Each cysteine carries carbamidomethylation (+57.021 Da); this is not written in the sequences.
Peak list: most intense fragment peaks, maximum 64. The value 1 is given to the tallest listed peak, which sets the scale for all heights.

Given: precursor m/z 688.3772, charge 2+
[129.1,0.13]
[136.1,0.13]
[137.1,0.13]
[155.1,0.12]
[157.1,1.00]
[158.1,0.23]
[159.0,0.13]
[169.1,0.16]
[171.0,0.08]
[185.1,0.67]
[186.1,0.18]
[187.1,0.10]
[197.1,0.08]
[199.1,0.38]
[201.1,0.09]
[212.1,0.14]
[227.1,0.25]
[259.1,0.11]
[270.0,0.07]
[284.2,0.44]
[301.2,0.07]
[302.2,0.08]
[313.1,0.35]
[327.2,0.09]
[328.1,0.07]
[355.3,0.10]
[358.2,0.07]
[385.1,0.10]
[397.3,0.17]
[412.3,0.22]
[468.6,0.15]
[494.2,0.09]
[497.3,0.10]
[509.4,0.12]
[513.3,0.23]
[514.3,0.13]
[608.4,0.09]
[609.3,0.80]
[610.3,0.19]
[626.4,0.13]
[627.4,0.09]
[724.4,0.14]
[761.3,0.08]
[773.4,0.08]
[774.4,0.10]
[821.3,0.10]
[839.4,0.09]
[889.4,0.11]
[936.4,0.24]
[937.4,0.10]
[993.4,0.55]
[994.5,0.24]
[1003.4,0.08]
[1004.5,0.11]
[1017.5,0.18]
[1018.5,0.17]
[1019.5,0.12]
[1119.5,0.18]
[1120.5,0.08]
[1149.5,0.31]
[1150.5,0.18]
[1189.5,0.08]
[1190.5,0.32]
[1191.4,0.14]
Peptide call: ILGVGPDDPDLVR[Label:13C(6)15N(4)] (high, 99%)
Modified residues: a heavy SILAC label on R13
Elemental formula: C54[13C]6H100N12[15N]4O20
Intensity explained: 46%
From protein: Lanosterol synthase (LSS, P48449)
Position in protein: 163-175
Taxon: Homo sapiens
Identified fragments:
  185.1 y1
  199.1 a2
  227.1 b2
  284.2 y2 or b3
  355.3 a4
  397.3 y3
  412.3 a5
  468.6 y8++
  497.3 y9++
  609.3 y5
  610.3 y5 isotope
  724.4 y6
  821.3 y7-H2O
  839.4 y7
  936.4 y8
  937.4 y8 isotope
  993.4 y9
  994.5 y9 isotope
  1149.5 y11
  1150.5 y11 isotope

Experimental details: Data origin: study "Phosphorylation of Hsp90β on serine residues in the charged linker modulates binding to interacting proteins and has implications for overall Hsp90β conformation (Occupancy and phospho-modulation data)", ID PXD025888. The specimen is from Homo sapiens. Recorded on Orbitrap Fusion. MS2 resolution: low (0.5 m/z tolerance).